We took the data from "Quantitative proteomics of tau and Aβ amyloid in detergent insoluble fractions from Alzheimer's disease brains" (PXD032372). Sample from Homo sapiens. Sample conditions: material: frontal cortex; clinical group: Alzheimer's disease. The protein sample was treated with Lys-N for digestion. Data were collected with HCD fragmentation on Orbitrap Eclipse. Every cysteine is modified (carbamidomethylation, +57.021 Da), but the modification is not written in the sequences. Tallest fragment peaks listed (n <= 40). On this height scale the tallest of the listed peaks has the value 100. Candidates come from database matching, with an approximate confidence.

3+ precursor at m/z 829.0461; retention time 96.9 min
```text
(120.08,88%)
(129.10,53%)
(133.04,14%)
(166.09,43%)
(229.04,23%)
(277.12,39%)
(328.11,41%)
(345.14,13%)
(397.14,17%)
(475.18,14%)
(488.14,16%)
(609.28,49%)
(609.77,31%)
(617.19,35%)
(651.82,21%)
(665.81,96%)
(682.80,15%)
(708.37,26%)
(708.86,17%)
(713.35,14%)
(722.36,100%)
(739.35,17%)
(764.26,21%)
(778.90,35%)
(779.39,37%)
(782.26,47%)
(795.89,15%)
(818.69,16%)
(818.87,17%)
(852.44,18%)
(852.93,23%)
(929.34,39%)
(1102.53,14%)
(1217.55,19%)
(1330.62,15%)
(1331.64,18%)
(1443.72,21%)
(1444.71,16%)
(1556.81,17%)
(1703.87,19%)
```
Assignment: KDRTSGNVEDDLIIFPDDCEF
Certainty: 90%
Modified residues: only the fixed ones
Chemical formula: C106H161N27O40S
Monoisotopic mass: 2484.1115 Da
Mass error: +2.0 ppm
Bonds covered: 7 of 20
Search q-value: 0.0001
From protein: Proteasomal ubiquitin receptor ADRM1 (ADRM1, Q16186)
Organism: Homo sapiens
Neutral mass: 2484.116 Da
Residues the ladder does not order: K1-D10, P16-E20
Peak assignments:
b13²⁺	722.36
b12²⁺	665.81
immonium F	120.08
b11²⁺	609.28
y6	782.26
y1	166.09
internal PDD	328.11
y2-H2O	277.12
y7	929.34
b14²⁺	778.90
internal PDDCE	617.19
b13	1443.72
y6-H2O	764.26
b15	1703.87
b11	1217.55
b12 iso1	1331.64
b15²⁺	852.44
b14	1556.81
b12	1330.62
immonium C(cam)	133.04
b13-H2O²⁺	713.35
b10	1102.53
internal FPDD	475.18